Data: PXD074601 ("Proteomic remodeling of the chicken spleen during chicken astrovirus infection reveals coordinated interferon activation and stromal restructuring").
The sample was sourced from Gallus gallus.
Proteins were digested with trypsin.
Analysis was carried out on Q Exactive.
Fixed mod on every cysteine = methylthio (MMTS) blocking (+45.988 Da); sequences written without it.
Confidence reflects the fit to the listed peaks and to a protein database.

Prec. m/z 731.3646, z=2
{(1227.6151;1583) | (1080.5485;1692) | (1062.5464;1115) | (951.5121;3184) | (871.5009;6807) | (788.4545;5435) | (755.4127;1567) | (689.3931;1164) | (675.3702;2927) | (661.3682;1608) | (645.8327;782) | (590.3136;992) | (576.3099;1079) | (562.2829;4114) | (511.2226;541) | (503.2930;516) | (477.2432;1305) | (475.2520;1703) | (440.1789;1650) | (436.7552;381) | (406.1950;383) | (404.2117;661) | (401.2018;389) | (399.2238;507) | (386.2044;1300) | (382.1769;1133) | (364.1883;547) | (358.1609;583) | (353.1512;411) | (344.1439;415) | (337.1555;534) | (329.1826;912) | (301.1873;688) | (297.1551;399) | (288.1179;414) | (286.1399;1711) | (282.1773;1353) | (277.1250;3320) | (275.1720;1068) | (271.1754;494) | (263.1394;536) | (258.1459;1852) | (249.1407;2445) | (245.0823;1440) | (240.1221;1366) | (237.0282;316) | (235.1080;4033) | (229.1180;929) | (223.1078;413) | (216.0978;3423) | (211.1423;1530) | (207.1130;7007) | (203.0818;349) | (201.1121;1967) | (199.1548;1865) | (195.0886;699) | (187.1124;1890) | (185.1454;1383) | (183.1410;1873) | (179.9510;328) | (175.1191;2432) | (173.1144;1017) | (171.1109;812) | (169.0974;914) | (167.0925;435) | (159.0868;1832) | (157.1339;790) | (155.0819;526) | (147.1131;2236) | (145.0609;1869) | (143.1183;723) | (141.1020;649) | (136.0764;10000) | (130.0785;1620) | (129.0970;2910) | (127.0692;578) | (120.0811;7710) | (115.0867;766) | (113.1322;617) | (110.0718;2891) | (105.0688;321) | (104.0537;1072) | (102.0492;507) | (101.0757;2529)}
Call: AYFEYLLSAEQK, confident
PTMs: none; Formula: C69H100N14O21; Precursor mass error: -2.8 ppm; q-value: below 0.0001
Explained peaks:
y1: 147.11
y2: 275.17
y3: 404.21
y4: 475.25
y5: 562.28
y6: 675.37
y7: 788.45
y8: 951.51
y9: 1080.55
y10: 1227.62
b2: 235.11
b3: 382.18
b4: 511.22
y2-NH3: 258.15
y3-H2O: 386.20
y6-H2O++: 329.18
y9-H2O: 1062.55
a2: 207.11
int SAE: 288.12
int LSAE: 401.20
int EYL: 406.20
int YFE: 440.18
imm F: 120.08
imm Y: 136.08